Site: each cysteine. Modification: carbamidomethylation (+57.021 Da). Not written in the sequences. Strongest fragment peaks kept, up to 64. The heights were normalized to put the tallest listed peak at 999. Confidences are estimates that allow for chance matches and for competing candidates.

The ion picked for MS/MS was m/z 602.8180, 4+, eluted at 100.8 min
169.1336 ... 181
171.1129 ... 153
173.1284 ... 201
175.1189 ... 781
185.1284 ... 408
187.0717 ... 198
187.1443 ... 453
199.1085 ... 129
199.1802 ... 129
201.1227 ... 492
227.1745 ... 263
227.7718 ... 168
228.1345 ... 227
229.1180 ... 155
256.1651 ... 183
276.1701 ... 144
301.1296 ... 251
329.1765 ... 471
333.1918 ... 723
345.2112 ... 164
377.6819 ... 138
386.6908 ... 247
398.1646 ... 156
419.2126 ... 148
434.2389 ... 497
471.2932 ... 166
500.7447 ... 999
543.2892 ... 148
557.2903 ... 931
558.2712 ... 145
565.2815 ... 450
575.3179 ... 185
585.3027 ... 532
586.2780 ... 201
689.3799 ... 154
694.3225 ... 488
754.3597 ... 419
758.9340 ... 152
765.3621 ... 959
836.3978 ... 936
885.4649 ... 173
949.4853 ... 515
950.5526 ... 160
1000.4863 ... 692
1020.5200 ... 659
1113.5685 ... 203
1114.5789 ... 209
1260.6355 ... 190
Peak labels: 333.1918 y2; 434.2389 y3; 565.2815 y4; 694.3225 y5; 765.3621 y6; 836.3978 y7; 949.4853 y8; 1020.5200 y9; 301.1296 b2; 229.1180 b3²⁺; 586.2780 b4; 386.6908 b6²⁺; 885.4649 b7; 1000.4863 b8; 500.7447 b8²⁺; 1113.5685 b9; 557.2903 b9²⁺; 1260.6355 b10; 1114.5789 y19-NH3²⁺; 754.3597 b6-H2O; 377.6819 b6-H2O²⁺; 173.1284 internal SL-CO; 185.1284 internal AL; 201.1227 internal SL; 256.1651 internal ALA; 276.1701 internal FK
Proposed peptide: YHREVSLDLFKALAAEMTWK (prob. 99%)
Mods: none
Formula: C111H170N28O30S
Theoretical neutral mass: 2407.2358 Da
Intensity explained: 69%
Backbone bonds with an ion: 16 of 19
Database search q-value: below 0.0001
Observed mass: 2407.243 Da

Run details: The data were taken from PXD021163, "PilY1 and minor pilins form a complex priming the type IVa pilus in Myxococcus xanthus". This sample is of Myxococcus xanthus DK 1622 origin. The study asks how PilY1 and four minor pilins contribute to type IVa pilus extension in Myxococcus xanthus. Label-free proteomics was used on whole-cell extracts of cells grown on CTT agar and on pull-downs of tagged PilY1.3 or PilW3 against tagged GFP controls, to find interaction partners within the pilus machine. The sample: strain: DK1622 derivative. The protease used was trypsin. Instrument used: Q Exactive.